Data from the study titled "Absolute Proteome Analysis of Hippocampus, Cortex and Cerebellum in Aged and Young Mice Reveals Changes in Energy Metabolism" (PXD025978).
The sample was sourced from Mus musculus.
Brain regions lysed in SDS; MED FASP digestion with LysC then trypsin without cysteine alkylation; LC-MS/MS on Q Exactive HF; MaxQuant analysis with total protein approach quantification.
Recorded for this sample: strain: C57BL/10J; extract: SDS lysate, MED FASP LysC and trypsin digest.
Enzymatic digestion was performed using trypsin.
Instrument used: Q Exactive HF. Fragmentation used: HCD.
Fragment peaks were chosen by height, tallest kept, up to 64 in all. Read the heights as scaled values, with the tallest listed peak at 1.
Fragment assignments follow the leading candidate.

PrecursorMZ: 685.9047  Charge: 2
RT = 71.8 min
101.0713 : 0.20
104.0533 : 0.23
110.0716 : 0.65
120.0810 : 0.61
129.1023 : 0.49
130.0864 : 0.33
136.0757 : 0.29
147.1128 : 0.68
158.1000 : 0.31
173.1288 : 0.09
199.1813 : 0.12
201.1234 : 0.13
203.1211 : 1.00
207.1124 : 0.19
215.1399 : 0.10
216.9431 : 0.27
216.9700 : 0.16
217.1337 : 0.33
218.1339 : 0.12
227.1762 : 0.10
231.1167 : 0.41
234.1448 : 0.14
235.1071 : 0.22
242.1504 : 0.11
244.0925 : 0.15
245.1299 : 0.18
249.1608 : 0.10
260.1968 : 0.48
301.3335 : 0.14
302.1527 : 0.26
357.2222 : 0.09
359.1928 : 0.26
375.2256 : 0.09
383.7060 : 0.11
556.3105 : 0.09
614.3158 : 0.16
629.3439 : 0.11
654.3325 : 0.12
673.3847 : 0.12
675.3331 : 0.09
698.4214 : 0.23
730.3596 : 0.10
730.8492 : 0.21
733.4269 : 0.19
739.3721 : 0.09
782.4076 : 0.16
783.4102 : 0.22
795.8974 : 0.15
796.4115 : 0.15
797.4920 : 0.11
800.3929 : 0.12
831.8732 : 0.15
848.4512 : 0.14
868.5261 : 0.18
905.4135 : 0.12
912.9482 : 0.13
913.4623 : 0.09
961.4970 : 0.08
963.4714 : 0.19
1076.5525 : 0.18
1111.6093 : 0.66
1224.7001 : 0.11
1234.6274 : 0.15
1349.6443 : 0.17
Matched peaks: 101.0713 is imm(Q), 129.1023 is y1-H2O, 130.0864 is y1-NH3, 147.1128 is y1, 173.1288 is a2, 201.1234 is b2, 260.1968 is y2, 357.2222 is b3, 375.2256 is y3, 556.3105 is b10++, 673.3847 is y6, 698.4214 is b6, 797.4920 is b7, 868.5261 is b8, 1111.6093 is b10, 1224.7001 is b11
Interpretation: LSRILDVAQDLK, probability 0.99
Calculated monoisotopic mass: 1369.7929 Da; Bonds covered: 8 of 11; Protein: CCR4-NOT transcription complex subunit 1 (Cnot1, Q6ZQ08); Position in protein: 557-568; Protein's organism: Mus musculus